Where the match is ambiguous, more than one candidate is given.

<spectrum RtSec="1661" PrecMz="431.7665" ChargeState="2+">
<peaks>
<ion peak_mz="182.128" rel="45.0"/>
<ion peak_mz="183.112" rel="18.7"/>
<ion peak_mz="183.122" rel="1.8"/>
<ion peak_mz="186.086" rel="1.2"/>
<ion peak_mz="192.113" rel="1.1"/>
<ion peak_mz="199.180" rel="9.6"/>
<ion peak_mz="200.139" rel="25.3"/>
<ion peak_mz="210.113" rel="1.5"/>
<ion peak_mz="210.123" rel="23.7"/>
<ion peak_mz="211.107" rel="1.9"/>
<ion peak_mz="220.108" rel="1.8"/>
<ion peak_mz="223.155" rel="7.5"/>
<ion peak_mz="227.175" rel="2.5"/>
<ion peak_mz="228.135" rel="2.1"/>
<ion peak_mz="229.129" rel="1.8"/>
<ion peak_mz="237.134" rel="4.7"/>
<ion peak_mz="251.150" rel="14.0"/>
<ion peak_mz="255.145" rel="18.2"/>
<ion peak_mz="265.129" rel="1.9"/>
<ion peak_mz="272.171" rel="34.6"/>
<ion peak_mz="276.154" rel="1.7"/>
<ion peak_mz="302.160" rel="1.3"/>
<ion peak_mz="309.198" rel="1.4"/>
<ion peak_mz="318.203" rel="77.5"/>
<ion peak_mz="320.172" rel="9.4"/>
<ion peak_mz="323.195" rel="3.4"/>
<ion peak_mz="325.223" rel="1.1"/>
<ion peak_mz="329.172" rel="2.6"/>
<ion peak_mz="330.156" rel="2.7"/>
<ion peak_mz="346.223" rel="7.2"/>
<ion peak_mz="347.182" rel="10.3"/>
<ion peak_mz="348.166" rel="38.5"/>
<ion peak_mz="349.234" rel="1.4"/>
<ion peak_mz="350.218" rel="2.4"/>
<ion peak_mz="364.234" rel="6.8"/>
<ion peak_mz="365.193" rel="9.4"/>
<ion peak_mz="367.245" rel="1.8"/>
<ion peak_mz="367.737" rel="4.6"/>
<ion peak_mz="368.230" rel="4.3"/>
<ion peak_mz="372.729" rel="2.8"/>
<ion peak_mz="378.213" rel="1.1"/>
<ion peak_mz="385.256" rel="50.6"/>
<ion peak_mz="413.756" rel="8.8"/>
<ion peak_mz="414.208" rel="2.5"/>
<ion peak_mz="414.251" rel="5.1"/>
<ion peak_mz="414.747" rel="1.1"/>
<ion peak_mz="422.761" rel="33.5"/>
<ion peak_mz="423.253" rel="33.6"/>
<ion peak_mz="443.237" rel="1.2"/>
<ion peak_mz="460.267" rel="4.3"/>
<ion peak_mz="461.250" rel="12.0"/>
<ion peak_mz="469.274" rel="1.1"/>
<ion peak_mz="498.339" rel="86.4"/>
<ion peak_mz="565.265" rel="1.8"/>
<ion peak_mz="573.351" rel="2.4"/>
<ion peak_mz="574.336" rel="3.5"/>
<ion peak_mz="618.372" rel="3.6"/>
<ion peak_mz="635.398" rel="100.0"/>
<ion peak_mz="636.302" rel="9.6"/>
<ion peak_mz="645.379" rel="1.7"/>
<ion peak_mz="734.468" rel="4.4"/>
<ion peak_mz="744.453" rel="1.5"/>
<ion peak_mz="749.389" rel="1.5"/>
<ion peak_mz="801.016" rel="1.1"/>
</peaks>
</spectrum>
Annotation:
272.171,y2
385.256,y3
498.339,y4
635.398,y5
318.203,y5^2+
734.468,y6
367.737,y6^2+
228.135,b2
365.193,b3
255.145,y2-NH3
367.245,y3-H2O
368.230,y3-NH3
618.372,y5-NH3
210.123,b2-H2O
211.107,b2-NH3
347.182,b3-H2O
348.166,b3-NH3
460.267,b4-H2O
461.250,b4-NH3
573.351,b5-H2O
574.336,b5-NH3
200.139,a2
422.761,prec-H2O^2+
423.253,prec-NH3^2+
199.180,int. LL-CO
223.155,int. HL-CO
227.175,int. LL
237.134,int. VH
251.150,int. HL
350.218,int. VHL
364.234,int. HLL
Top candidate: QVHLLPR (confidence 99%)
Precursor mass error: -0.0 ppm; Cleavages seen: 5 of 6; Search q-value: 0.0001; Protein: AMP-dependent synthetase/ligase domain-containing protein (CTHT_0030170, G0S3P9); Residues: 4-10; Organism: Chaetomium thermophilum; Neutral mass: 861.518 Da

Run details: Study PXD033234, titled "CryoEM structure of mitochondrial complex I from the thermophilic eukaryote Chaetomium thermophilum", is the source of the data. The sample was obtained from Thermochaetoides thermophila. Conditions of this sample: material: purified mitochondrial complex I. Digestion: trypsin. The measurements used Orbitrap Fusion Lumos as the mass spectrometer and HCD for fragmentation.